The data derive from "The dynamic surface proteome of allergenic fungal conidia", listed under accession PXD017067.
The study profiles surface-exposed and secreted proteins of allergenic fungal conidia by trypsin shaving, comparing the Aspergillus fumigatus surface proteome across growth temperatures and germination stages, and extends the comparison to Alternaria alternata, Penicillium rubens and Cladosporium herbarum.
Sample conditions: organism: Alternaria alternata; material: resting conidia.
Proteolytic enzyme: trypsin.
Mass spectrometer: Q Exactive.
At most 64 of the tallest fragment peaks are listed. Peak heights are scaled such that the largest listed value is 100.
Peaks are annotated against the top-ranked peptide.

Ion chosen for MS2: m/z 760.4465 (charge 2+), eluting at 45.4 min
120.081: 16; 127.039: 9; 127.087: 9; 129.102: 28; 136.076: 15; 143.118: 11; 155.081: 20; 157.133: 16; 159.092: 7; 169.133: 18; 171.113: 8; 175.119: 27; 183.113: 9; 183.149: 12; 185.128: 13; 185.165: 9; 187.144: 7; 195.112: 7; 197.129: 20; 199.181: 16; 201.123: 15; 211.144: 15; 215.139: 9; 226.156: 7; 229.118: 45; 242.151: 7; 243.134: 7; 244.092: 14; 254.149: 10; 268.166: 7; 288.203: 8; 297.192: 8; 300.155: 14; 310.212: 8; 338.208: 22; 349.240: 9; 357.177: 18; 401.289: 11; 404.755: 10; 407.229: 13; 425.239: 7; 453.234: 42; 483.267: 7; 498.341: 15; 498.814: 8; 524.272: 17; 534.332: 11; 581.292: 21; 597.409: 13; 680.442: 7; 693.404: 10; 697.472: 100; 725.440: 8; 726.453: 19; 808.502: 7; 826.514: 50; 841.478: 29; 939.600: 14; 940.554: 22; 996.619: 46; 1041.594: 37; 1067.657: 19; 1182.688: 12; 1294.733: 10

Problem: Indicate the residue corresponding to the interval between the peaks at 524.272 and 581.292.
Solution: The gap comes to 57.020. The residue that fits is glycine (G), residue mass 57.021.

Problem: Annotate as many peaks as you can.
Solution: 175.119 is y1 | 288.203 is y2 | 401.289 is y3 | 697.472 is y6 | 826.514 is y7 | 939.600 is y8 | 996.619 is y9 | 498.814 is y9^2+ | 1067.657 is y10 | 534.332 is y10^2+ | 1182.688 is y11 | 338.208 is b3 | 453.234 is b4 | 524.272 is b5 | 581.292 is b6 | 680.442 is y6-NH3 | 808.502 is y7-H2O | 404.755 is y7-H2O^2+ | 197.129 is a2 | 310.212 is a3 | 425.239 is a4 | 143.118 is GI-CO internal | 171.113 is GI internal | 201.123 is LD-CO internal | 215.139 is IE-CO internal | 229.118 is LD internal | 242.151 is AGI internal | 243.134 is IE internal | 244.092 is DAG internal | 297.192 is PAK internal | 300.155 is LDA internal | 357.177 is LDAG internal

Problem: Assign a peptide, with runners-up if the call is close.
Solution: (pyro)-QILDAGIEPAKLIR (confidence 99%)

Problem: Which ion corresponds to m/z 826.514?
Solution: The annotation at m/z 826.514 is y7, which stands for the last 7 residues (EPAKLIR), charge 1+.

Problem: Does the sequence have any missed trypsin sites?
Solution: Cleavage did not occur after K11; the total is 1.